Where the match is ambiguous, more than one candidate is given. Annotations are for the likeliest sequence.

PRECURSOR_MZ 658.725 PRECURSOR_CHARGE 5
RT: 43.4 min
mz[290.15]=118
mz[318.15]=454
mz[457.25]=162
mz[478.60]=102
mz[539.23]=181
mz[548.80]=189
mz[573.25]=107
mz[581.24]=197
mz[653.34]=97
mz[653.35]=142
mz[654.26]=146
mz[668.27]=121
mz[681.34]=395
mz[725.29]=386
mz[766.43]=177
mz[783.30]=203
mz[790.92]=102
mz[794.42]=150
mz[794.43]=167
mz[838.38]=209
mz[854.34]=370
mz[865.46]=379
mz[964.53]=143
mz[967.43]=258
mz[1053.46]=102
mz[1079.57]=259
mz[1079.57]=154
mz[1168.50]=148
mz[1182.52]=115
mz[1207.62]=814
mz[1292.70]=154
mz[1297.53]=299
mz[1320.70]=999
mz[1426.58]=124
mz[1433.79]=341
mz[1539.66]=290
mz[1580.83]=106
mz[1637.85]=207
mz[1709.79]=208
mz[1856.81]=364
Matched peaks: 318.15 is internal LM(+15.99)G, 457.25 is b4, 478.60 is b13 3+, 539.23 is y7-H2O 2+, 653.35 is a6, 668.27 is y3, 681.34 is b6, 766.43 is a7, 783.30 is y4, 790.92 is b14 2+, 794.43 is b7, 854.34 is y5, 865.46 is b8, 964.53 is b9, 967.43 is y6, 1079.57 is b10, 1182.52 is y8, 1207.62 is b11, 1292.70 is a12, 1297.53 is y9, 1320.70 is b12, 1426.58 is y10, 1433.79 is b13, 1539.66 is y11, 1580.83 is b14, 1637.85 is b15, 1709.79 is y13, 1856.81 is y14
Assignment: KRGDSHLAVDQLLM(+15.99)GLLEDSQIADC(+305.07)LK
Certainty: probable, 90%
PTMs: oxidation on M14 and glutathionylation on C25
Chemical formula: C136H229N39O49S3
Monoisotopic mass: 3288.5788 Da
Explained intensity: 79%
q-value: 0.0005

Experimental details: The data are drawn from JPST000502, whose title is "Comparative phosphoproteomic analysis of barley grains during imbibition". Conditions of this sample: organism: Hordeum vulgare; strain: Golden Promise; material: embryo; extract: phosphopeptide enrichment (HAMMOC, titania). The protease used was trypsin. Acquired on TripleTOF 5600.